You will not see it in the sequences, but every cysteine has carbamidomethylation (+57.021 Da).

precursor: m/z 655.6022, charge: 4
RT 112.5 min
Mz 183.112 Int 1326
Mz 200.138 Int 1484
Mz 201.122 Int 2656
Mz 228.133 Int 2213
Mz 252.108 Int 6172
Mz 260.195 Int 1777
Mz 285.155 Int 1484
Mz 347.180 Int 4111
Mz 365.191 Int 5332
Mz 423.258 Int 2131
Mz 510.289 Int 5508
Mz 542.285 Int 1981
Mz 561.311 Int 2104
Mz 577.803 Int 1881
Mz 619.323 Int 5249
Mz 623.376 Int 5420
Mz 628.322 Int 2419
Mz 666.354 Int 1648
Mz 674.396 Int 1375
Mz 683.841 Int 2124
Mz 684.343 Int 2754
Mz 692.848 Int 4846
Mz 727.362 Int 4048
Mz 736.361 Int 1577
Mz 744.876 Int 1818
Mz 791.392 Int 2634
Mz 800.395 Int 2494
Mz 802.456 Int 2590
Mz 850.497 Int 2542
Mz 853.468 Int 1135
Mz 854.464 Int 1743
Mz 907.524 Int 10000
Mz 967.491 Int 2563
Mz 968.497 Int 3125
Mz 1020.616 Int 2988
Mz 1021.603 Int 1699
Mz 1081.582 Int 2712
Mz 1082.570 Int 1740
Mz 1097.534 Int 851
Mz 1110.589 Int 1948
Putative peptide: HNLPVLQHGSATESQLGNILSYLK (99%)
Modifications: none
Monoisotopic mass: 2618.3816 Da
Share of listed intensity explained: 82%
Organism: Mytilus edulis
Measured neutral mass: 2618.380 Da
Order taken from the database: H1-N2, P4-V5, H8-S10, N18-I19, L23-K24
Fragment annotation:
Mz 183.112 Int 1326 (internal LS-H2O)
Mz 200.138 Int 1484 (internal NL-CO)
Mz 201.122 Int 2656 (internal LS)
Mz 228.133 Int 2213 (internal NL)
Mz 252.108 Int 6172 (b2)
Mz 260.195 Int 1777 (y2)
Mz 285.155 Int 1484 (internal LGN)
Mz 347.180 Int 4111 (b3-H2O)
Mz 365.191 Int 5332 (b3)
Mz 423.258 Int 2131 (y3)
Mz 510.289 Int 5508 (y4)
Mz 542.285 Int 1981 (b10++)
Mz 561.311 Int 2104 (b5)
Mz 577.803 Int 1881 (b11++)
Mz 619.323 Int 5249 (b12-H2O++)
Mz 623.376 Int 5420 (y5)
Mz 628.322 Int 2419 (b12++)
Mz 666.354 Int 1648 (n/a)
Mz 674.396 Int 1375 (b6)
Mz 683.841 Int 2124 (b13-H2O++)
Mz 684.343 Int 2754 (b13-NH3++)
Mz 692.848 Int 4846 (b13++)
Mz 727.362 Int 4048 (b14-H2O++)
Mz 736.361 Int 1577 (b14++)
Mz 744.876 Int 1818 (n/a)
Mz 791.392 Int 2634 (b15-H2O++)
Mz 800.395 Int 2494 (b15++)
Mz 802.456 Int 2590 (b7)
Mz 850.497 Int 2542 (y7)
Mz 853.468 Int 1135 (n/a)
Mz 854.464 Int 1743 (n/a)
Mz 907.524 Int 10000 (y8)
Mz 967.491 Int 2563 (n/a)
Mz 968.497 Int 3125 (n/a)
Mz 1020.616 Int 2988 (y9)
Mz 1021.603 Int 1699 (n/a)
Mz 1081.582 Int 2712 (n/a)
Mz 1082.570 Int 1740 (n/a)
Mz 1097.534 Int 851 (n/a)
Mz 1110.589 Int 1948 (n/a)

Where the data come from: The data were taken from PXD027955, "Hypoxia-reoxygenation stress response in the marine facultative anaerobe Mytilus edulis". The sample was prepared from Mytilus edulis. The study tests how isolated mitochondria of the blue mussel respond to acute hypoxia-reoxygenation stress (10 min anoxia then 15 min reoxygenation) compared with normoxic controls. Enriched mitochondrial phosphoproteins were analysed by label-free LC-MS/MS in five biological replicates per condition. Recorded for this sample: material: digestive gland mitochondria; extract: phosphoprotein enrichment; treatment: hypoxia-reoxygenation (10 min anoxia, 15 min reoxygenation). enzyme=trypsin. Instrument for these spectra: Q Exactive.